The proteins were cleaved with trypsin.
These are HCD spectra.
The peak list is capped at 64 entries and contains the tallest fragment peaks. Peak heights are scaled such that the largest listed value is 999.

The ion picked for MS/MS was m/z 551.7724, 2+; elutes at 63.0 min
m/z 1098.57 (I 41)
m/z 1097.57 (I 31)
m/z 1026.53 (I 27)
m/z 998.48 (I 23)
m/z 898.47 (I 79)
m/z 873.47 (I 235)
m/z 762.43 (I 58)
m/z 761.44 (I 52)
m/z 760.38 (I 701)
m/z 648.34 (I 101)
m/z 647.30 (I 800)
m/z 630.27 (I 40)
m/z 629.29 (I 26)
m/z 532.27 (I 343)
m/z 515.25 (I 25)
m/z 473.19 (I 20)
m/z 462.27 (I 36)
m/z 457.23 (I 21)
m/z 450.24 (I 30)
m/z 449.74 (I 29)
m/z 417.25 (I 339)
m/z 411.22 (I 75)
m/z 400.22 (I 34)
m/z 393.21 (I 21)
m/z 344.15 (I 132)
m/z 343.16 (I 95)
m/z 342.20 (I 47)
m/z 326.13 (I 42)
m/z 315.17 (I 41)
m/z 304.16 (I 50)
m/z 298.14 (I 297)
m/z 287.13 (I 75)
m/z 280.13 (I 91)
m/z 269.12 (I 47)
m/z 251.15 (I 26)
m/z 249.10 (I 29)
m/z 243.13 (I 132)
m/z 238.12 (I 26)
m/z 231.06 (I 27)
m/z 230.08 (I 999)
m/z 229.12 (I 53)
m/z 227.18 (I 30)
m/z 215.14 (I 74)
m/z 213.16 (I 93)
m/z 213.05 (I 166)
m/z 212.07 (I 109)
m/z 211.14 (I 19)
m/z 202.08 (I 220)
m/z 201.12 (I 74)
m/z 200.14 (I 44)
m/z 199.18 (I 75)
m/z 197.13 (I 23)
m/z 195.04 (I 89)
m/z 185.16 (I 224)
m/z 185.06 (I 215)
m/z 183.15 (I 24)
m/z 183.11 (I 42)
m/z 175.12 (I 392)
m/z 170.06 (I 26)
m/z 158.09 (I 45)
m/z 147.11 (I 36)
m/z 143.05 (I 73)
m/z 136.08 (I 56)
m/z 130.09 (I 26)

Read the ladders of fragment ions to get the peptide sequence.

Neutral precursor mass: 1101.530 Da, from m/z 551.7724 at charge 2+.

y series from the C-terminal end, starting value H2O + H+ (19.018):
y1 175.12: +156.10 = R
y2 304.16: +129.04 = a gap consistent with E
y3 417.25: +113.09 = L/I
y4 532.27: +115.02 = D
y5 647.30: +115.03 = D
y6 760.38: +113.08 = L/I
y7 873.47: +113.09 = L/I
Final y -> MH+: 229.07 = a gap that fits D + N (order open)

b ions: N-terminus first, starting mass one proton (1.007):
b2 230.08: +229.07 = a gap that fits D + N (order open)
b3 343.16: +113.08 = L/I

What the steps support is <gap 229.07>LLDDL<gap 129.04>R; they leave the rest open. I and L are not distinguished.

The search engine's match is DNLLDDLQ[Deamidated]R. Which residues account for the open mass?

DN weighs 229.070, for the gap of 229.07.
Q[Deamidated] weighs 129.043, for the gap of 129.04.
Whole peptide: calculated 1101.530 Da, measured 1101.530.

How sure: 99%
Annotated peaks: 175.12 [y1] | 304.16 [y2] | 417.25 [y3] | 532.27 [y4] | 647.30 [y5] | 760.38 [y6] | 873.47 [y7] | 230.08 [b2] | 343.16 [b3] | 158.09 [y1-NH3] | 287.13 [y2-NH3] | 400.22 [y3-NH3] | 515.25 [y4-NH3] | 629.29 [y5-H2O] | 630.27 [y5-NH3] | 212.07 [b2-H2O] | 213.05 [b2-NH3] | 326.13 [b3-NH3] | 202.08 [a2] | 315.17 [a3] | 199.18 [internal-LL-CO] | 201.12 [internal-LD-CO] | 215.14 [internal-LQ[Deamidated]-CO] | 227.18 [internal-LL] | 229.12 [internal-LD] | 231.06 [internal-DD] | 243.13 [internal-LQ[Deamidated]] | 342.20 [internal-LLD] | 344.15 [internal-LDD] | 457.23 [internal-LLDD] | 473.19 [internal-DDLQ[Deamidated]]